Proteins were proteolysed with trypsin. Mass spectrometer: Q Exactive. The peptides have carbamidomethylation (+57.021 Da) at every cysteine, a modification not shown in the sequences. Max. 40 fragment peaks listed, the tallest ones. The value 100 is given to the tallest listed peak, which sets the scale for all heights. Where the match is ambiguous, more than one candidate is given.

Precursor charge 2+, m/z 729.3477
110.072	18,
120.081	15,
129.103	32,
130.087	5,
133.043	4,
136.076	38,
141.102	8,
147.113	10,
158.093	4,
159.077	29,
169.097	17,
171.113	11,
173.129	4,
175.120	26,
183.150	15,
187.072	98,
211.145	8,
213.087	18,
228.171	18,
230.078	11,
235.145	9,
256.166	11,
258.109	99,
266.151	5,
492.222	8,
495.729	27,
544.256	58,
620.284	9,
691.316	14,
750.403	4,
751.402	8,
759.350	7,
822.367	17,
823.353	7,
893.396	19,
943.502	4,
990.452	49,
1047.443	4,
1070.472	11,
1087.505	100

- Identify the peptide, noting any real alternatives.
  DAALPPAMAQGMER
Estimated confidence: confident, 99%

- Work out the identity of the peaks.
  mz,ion
141.102,internal PA-CO
158.093,y1-NH3+
159.077,a2+
169.097,internal PA
175.120,y1+
183.150,internal LP-CO
187.072,b2+
211.145,internal LP
256.166,internal AAL
258.109,b3+
266.151,internal PPA
492.222,y4+
495.729,y9++
544.256,y10++
620.284,y5+
691.316,y6+
822.367,y7+
893.396,y8+
990.452,y9+
1070.472,y10-NH3+
1087.505,y10+

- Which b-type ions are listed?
  b2 and b3.

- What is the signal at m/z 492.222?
  The peak at m/z 492.222 is assigned to y4+, which represents the last 4 residues (GMER), charge 1+.

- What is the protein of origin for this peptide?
  Epoxide hydrolase (NCU00350, Q7RZL5), residues 315 to 328.